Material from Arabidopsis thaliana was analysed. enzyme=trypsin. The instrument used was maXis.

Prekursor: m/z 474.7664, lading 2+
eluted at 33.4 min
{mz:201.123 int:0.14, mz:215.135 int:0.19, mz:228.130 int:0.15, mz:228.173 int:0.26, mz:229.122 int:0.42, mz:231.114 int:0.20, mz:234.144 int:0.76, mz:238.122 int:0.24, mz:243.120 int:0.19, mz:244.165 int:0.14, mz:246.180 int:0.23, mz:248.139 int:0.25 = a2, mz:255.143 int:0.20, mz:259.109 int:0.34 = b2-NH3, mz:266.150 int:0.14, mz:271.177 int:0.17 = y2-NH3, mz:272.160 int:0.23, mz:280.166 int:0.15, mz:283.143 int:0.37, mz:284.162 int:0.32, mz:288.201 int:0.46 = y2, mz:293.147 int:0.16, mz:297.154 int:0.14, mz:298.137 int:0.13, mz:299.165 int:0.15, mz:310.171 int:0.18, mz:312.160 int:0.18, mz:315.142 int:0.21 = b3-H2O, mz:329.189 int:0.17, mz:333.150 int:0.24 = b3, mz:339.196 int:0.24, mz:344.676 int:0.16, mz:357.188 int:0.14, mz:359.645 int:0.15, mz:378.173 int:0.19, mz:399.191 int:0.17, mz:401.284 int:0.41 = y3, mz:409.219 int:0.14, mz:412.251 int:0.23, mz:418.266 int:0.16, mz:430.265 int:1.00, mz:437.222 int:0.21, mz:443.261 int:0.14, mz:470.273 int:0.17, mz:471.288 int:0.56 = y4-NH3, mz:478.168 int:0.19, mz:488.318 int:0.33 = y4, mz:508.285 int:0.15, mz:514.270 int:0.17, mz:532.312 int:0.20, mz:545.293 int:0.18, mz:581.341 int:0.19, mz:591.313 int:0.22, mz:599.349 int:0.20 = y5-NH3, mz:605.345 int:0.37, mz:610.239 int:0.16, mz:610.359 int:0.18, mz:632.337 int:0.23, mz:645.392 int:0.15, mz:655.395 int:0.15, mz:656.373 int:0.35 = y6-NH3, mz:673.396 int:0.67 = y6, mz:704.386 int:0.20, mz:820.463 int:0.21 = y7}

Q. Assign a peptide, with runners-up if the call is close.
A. QFGQSLLR, probability 0.99

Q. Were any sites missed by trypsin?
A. No missed sites.

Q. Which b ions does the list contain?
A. b3.

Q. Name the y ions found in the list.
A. y2, y3, y4, y6 and y7.